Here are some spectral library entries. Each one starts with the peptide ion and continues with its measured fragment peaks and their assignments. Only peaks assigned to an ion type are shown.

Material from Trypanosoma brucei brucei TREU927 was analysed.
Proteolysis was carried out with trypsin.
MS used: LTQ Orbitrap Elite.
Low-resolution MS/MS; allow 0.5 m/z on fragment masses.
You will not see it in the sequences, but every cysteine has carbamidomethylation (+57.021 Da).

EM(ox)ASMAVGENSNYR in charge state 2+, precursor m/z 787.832
330.15 / 0.068 b3-H2O
539.35 / 0.096 y4
548.27 / 0.176 b5-H2O
619.22 / 0.423 b6-H2O
650.13 / 0.163 y12++
653.33 / 0.179 y5
654.39 / 0.051 y5 M+1
718.30 / 0.277 b7-H2O
736.42 / 0.186 b7
775.31 / 0.060 b8-H2O
822.42 / 0.105 y7-NH3
839.41 / 1.000 y7
840.40 / 0.333 y7 M+1
938.44 / 0.337 y8
939.56 / 0.124 y8 M+1
1009.54 / 0.337 y9
1010.55 / 0.125 y9 M+1
1140.68 / 0.117 y10
1227.66 / 0.068 y11
1298.69 / 0.075 y12
How sure: 98%

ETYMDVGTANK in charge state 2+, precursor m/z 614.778
213.17 / 0.053 b2-H2O
261.28 / 0.067 y2
332.30 / 0.075 y3
376.23 / 0.140 b3-H2O
433.33 / 0.124 y4
473.38 / 0.056 y5-NH3
490.32 / 0.832 y5
491.38 / 0.062 y5 M+1
499.89 / 0.231 y9++
589.38 / 0.291 y6
590.54 / 0.118 y6 M+1
606.00 / 1.000 prec-H2O++
622.27 / 0.312 b5-H2O
623.36 / 0.042 b5-H2O M+1
704.45 / 0.445 y7
705.46 / 0.106 y7 M+1
721.38 / 0.310 b6-H2O
722.42 / 0.093 b6-H2O M+1
835.50 / 0.166 y8
836.57 / 0.067 y8 M+1
879.54 / 0.059 b8-H2O
998.57 / 0.160 y9
999.65 / 0.064 y9 M+1
How sure: 99%

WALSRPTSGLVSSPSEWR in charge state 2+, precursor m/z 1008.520
361.18 / 0.776 y2
362.29 / 0.101 y2 M+1
535.51 / 0.146 b10++
596.51 / 0.133 b5-H2O
614.46 / 0.438 b5
657.41 / 0.107 y5-NH3
674.37 / 0.307 y5
675.48 / 0.125 y5 M+1
744.45 / 0.166 y6-NH3
761.39 / 0.193 y6
762.54 / 0.100 y6 M+1
780.00 / 0.166 y14++
812.57 / 0.104 b7
823.80 / 0.128 y15++
848.56 / 0.282 y7
849.49 / 0.143 y7 M+1
947.61 / 0.179 y8
999.85 / 0.885 prec-H2O++
1069.77 / 0.103 b10
1117.81 / 0.114 y10
1168.76 / 0.248 b11
1169.78 / 0.100 b11 M+1
1204.80 / 0.145 y11
1205.80 / 0.102 y11 M+1
1287.79 / 0.179 y12-H2O
1324.91 / 0.135 b13-H2O
1325.93 / 0.181 b13-NH3
1342.88 / 0.296 b13
1343.86 / 0.308 b13 M+1
1384.80 / 0.120 y13-H2O
1402.81 / 1.000 y13
1403.79 / 0.769 y13 M+1
1628.03 / 0.148 a16 or y15-H2O
1655.92 / 0.948 b16
1656.93 / 0.751 b16 M+1
1842.12 / 0.107 b17
How sure: 99%

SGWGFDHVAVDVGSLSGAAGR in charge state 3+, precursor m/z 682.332
374.28 / 0.092 y4
431.21 / 0.603 y5
432.23 / 0.084 y5 M+1
518.26 / 0.686 y6
519.32 / 0.257 y6 M+1
586.29 / 0.094 b11++
631.57 / 0.182 y7
635.98 / 0.384 b12++
664.50 / 0.423 b13++
708.14 / 0.119 b14++
755.61 / 0.709 b15-H2O++ or y16++
757.46 / 0.156 y9-H2O
764.61 / 0.333 b15++
775.53 / 0.194 y9
808.24 / 1.000 b16++
827.52 / 0.115 b17-H2O++
836.61 / 0.177 b17++
872.22 / 0.354 b18++
874.29 / 0.078 y10
898.66 / 0.072 b19-H2O++
907.44 / 0.123 b19++
935.93 / 0.069 b20++
1171.67 / 0.094 b11
1172.65 / 0.069 b11 M+1
How sure: 99%

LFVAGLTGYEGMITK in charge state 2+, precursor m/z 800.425
248.10 / 0.081 y2
261.14 / 0.179 b2
360.18 / 0.133 b3
403.24 / 0.073 a4
431.31 / 0.135 b4
488.28 / 0.122 b5
492.35 / 0.071 y4
549.34 / 0.150 y5
573.40 / 0.171 a6
601.35 / 0.267 b6
602.50 / 0.053 b6 M+1
670.56 / 0.174 y13++
674.41 / 0.065 a7
678.36 / 0.133 y6
684.37 / 0.284 b7-H2O
702.46 / 0.229 b7
703.41 / 0.059 b7 M+1
759.36 / 0.092 b8
841.37 / 0.290 y7
842.48 / 0.121 y7 M+1
898.47 / 1.000 y8
899.46 / 0.228 y8 M+1
922.37 / 0.105 b9
999.47 / 0.918 y9
1000.47 / 0.325 y9 M+1
1051.59 / 0.092 b10
1052.63 / 0.058 b10 M+1
1112.62 / 0.134 y10
1113.66 / 0.085 y10 M+1
1151.69 / 0.077 y11-H2O
1169.61 / 0.599 y11
1170.63 / 0.263 y11 M+1
1240.64 / 0.342 y12
1241.74 / 0.126 y12 M+1
1339.66 / 0.115 y13
1352.79 / 0.068 b13
1353.79 / 0.071 b13 M+1
1453.80 / 0.058 b14
How sure: 99%